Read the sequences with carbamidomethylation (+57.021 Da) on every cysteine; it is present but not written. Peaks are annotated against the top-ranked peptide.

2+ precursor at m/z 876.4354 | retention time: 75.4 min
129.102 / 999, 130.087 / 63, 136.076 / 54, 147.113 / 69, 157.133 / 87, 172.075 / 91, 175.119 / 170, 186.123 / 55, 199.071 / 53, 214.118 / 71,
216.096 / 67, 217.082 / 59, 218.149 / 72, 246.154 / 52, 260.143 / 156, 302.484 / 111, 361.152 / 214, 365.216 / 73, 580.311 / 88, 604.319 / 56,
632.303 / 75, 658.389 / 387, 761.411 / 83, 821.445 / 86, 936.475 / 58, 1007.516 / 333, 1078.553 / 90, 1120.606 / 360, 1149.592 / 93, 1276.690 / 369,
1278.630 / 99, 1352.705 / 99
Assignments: 147.11 is y1 +K | 218.15 is y2 +A | 365.22 is y3 +F | 580.31 is y6 +SGA | 821.45 is y8 +IQ | 936.48 is y9 +D | 1007.52 is y10 +A | 1120.61 is y11 +L | 1276.69 is y13 +GV | 217.08 is b2 +ES | 129.10 is y1-H2O | 130.09 is y1-NH3 | 199.07 is b2-H2O | 216.10 is int(SGA)
Best hit: ESMQGVLADIQSGAFAK
ID confidence: secure, 99%
Could also be: none
Modifications: none | Elemental formula: C75H122N20O26S | Calculated monoisotopic mass: 1750.8560 Da | Cleavages seen: 10 of 16
Apparently also in the isolation window: NVM[Oxidation]IEAASFDPTTIAR (2+, m/z 876.43): 175.12 is y1 | 214.12 is b2 | 246.15 is y2 | 361.15 is b3 | 658.39 is y6 | 1078.55 is y10 | 1149.59 is y11 | 1278.63 is y12

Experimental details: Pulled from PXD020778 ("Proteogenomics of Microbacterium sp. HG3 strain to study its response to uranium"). Species: Microbacterium sp. Experimental condition: strain: HG3. Proteins were subjected to digestion with trypsin. The data come from Q Exactive HF.